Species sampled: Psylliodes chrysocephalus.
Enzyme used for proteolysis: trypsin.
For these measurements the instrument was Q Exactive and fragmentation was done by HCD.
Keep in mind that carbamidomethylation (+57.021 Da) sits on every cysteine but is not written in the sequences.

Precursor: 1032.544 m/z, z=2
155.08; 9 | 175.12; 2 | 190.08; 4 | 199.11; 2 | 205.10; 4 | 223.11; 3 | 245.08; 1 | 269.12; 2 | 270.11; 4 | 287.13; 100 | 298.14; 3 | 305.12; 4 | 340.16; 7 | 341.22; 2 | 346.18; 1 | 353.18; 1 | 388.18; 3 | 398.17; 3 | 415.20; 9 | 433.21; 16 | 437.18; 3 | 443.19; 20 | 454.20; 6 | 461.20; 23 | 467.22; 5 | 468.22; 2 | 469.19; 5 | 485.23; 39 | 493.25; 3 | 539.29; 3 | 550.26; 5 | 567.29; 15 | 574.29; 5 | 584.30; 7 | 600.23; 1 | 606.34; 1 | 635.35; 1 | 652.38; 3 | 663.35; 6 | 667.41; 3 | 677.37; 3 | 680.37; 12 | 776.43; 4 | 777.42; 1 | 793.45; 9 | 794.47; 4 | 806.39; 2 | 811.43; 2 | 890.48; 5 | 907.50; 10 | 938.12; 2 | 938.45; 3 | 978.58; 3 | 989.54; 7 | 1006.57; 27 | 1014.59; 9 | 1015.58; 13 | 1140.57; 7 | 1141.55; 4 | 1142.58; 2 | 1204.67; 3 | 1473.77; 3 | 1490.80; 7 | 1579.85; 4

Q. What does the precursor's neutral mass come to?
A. 2063.073 Da, which is the difference m/z − 1.00728 multiplied by 2.

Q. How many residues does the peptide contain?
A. 20 residues.

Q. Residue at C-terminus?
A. N, that is, asparagine.

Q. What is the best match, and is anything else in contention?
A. (pyro)-QVSYLPGGQNLLLNVPTPGN - 99%

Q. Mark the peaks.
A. int(PG) 155.08, y2 190.08, int(PT) 199.11, y3-18 269.12, y3-17 270.11, y3 287.13, b3 298.14, int(PGGQ) 340.16, int(NLL) 341.22, int(PTPG) 353.18, y4 388.18, a4 433.21, b4-18 443.19, b4 461.20, y5-18 467.22, y5 485.23, int(PGGQNL) 567.29, b5 574.29, y6 584.30, y8 811.43, b11 1140.57, y15-17 1473.77, y15 1490.80, b15 1579.85

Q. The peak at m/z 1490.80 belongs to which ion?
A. That's y15 at m/z 1490.80, in other words the last 15 residues (PGGQNLLLNVPTPGN), charge 1+.

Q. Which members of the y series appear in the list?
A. y2, y3, y4, y5, y6, y8 and y15.